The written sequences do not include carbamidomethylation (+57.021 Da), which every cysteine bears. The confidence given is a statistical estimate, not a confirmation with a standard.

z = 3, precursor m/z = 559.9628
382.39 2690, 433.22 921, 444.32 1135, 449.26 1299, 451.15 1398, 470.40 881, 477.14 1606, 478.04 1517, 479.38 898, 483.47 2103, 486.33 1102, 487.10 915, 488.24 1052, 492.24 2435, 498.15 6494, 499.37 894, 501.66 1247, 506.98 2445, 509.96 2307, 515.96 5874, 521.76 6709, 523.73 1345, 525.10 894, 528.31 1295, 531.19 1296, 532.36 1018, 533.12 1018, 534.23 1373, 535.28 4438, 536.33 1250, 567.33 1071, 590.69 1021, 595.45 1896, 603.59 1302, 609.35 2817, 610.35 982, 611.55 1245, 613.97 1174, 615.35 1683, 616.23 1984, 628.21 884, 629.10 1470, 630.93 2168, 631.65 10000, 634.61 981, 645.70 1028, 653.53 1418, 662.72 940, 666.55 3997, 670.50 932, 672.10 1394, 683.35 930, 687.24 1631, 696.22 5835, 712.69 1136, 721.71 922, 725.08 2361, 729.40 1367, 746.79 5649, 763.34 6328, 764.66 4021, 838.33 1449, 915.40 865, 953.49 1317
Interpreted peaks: 535.28 y5, 666.55 y6, 763.34 y7, 382.39 y7^2, 567.33 y10^2, 631.65 y11^2, 696.22 y12^2, 746.79 y13^2, 521.76 y14^3, 915.40 b8, 506.98 b9^2, 683.35 b6-18, 536.33 y5 M+1
Candidate: DATEKRITPMGGFVR
Match confidence: 99%
PTMs: none | Elemental formula: C72H120N22O22S | Calculated monoisotopic mass: 1676.8668 Da | Mass error: -0.2 ppm | Cleavages seen: 8 of 14 | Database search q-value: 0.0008 | Cleavage: one end was not made by the enzyme | Order taken from the database: R6-T8, G11-R15

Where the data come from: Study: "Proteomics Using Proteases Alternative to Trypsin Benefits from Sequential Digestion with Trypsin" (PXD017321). This one is from Schizosaccharomyces pombe OY26. Recorded for this sample: strain: oy26; material: whole cell lysate; extract: in-gel digest with AspN. Enzyme: Asp-N. Spectra were recorded on LTQ Orbitrap Elite using CID fragmentation. The fragment scans are low resolution (about ±0.5 m/z).